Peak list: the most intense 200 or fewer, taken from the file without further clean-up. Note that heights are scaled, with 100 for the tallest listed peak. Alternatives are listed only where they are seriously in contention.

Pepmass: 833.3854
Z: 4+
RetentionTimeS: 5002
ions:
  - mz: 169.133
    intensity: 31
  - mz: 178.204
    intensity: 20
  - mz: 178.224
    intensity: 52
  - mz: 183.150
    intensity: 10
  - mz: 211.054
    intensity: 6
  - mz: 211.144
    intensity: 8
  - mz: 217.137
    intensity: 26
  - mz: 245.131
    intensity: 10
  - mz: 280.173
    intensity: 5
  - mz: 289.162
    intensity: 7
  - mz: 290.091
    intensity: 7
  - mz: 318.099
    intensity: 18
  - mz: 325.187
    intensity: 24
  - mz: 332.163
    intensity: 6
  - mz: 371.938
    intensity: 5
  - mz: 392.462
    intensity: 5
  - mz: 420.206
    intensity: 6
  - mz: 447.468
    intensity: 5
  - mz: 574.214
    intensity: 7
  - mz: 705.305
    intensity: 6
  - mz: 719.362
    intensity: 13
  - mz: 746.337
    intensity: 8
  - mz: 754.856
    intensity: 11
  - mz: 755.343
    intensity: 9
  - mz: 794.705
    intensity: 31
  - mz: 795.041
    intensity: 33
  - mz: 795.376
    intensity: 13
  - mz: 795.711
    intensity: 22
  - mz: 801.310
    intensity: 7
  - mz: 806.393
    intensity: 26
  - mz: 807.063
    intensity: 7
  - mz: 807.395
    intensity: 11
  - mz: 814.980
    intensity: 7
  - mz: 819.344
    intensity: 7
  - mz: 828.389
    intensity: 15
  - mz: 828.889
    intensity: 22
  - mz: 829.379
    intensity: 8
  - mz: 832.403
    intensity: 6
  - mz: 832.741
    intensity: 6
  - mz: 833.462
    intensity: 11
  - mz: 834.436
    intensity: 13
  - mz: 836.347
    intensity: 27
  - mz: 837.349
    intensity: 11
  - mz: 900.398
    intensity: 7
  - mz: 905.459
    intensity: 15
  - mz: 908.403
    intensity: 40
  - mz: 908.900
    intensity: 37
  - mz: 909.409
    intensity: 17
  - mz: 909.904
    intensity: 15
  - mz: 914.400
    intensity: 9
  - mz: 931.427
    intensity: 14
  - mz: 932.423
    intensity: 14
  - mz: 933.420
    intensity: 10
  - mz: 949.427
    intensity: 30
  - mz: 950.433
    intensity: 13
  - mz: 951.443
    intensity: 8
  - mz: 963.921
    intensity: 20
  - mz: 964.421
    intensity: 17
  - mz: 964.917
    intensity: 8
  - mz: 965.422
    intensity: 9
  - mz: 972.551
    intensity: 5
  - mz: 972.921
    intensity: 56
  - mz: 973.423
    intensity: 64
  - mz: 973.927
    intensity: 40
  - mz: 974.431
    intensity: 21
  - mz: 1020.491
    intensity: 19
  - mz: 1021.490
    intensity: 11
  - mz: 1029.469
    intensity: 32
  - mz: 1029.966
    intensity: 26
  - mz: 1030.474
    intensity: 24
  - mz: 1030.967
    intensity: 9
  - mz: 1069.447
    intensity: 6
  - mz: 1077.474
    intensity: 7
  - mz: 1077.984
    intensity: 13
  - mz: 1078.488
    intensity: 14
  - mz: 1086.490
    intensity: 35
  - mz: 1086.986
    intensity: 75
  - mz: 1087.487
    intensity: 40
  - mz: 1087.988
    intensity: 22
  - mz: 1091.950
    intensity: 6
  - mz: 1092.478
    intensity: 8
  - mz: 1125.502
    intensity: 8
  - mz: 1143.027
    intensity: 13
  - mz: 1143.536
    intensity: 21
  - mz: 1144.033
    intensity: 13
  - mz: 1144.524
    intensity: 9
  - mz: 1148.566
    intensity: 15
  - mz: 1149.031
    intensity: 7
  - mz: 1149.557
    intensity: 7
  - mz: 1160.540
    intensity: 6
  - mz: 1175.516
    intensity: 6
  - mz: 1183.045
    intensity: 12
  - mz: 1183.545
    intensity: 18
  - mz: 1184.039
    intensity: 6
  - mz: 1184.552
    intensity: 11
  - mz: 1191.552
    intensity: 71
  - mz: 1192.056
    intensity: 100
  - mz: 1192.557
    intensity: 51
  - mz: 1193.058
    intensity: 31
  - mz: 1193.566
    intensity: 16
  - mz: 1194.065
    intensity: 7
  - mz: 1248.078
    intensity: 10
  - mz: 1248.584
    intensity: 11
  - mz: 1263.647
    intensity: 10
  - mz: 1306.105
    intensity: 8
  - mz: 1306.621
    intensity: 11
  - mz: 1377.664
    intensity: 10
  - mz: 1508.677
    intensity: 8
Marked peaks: y2 +NR = 289.162 | y3 +M = 420.206 | y5 +GK[GG] = 719.362 | y6 +S = 806.393 | y7 +V = 905.459 | y8 +D = 1020.491 | y11 +NDK = 1377.664 | y12 +M = 1508.677 | y12^2 = 754.856 | y13^2 +F = 828.389 | y14^2 +C[Carbamidomethyl] = 908.403 | y15^2 +E = 972.921 | y16^2 +I = 1029.469 | y17^2 +N = 1086.490 | y18^2 +L = 1143.027 | y19^2 +P = 1191.552 | y19^3 = 794.705 | y20^2 +L = 1248.078 | b2 +LM = 245.131 | b3 +S = 332.163 | b8 = 836.347 | b9 +L = 949.427 | y12-NH3^2 = 746.337 | y15-H2O^2 = 963.921 | y17-H2O^2 = 1077.474 | y17-NH3^2 = 1077.984 | y19-NH3^2 = 1183.045 | b9-H2O = 931.427 | a2 = 217.137 | parent-H2O^4 = 828.889 | internal LP-CO = 183.150 | internal LP = 211.144 | internal PLN = 325.187 | y19^3 iso1 = 795.041 | y19^3 iso2 = 795.376 | y19^3 iso3 = 795.711 | y6 iso1 = 807.395 | b8 iso1 = 837.349 | y14^2 iso1 = 908.900 | y14^2 iso2 = 909.409 | y14^2 iso3 = 909.904 | b9-H2O iso1 = 932.423 | b9-H2O iso2 = 933.420 | b9 iso1 = 950.433 | b9 iso2 = 951.443 | y15-H2O^2 iso1 = 964.421 | y15-H2O^2 iso2 = 964.917 | y15-H2O^2 iso3 = 965.422 | y15^2 iso1 = 973.423 | y15^2 iso2 = 973.927 | y15^2 iso3 = 974.431 | y8 iso1 = 1021.490 | y16^2 iso1 = 1029.966 | y16^2 iso2 = 1030.474 | y16^2 iso3 = 1030.967 | y17-NH3^2 iso1 = 1078.488 | y17^2 iso1 = 1086.986 | y17^2 iso2 = 1087.487 | y17^2 iso3 = 1087.988 | y18^2 iso1 = 1143.536 | y18^2 iso2 = 1144.033 | y19-NH3^2 iso1 = 1183.545 | y19-NH3^2 iso2 = 1184.039 | y19^2 iso1 = 1192.056 | y19^2 iso2 = 1192.557 | y19^2 iso3 = 1193.058 | y20^2 iso1 = 1248.584
Putative peptide: LMSSNSTDLPLNIEC[Carbamidomethyl]FMNDKDVSGK[GG]MNR, probability 0.99
Mods: carbamidomethylation on C15 and a diglycine remnant of ubiquitin on K25
Chemical formula: C136H224N40O49S4
Explained intensity: 78%
Cleavages seen: 18 of 27
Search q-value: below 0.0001
From protein: Heat shock protein 105 kDa (HSPH1, Q92598)
Organism: Homo sapiens
Precursor neutral mass: 3329.512 Da

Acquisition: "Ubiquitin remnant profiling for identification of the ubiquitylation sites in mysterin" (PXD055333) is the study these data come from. Material from Homo sapiens was analysed. Sample conditions: strain: HEK293T; material: cells; genotype: mysterin RING finger mutant (H4014N) overexpression; extract: K-ε-GG ubiquitin remnant peptide enrichment. Proteins were digested with trypsin. The spectra come from Orbitrap Fusion Lumos, and fragmentation was by HCD.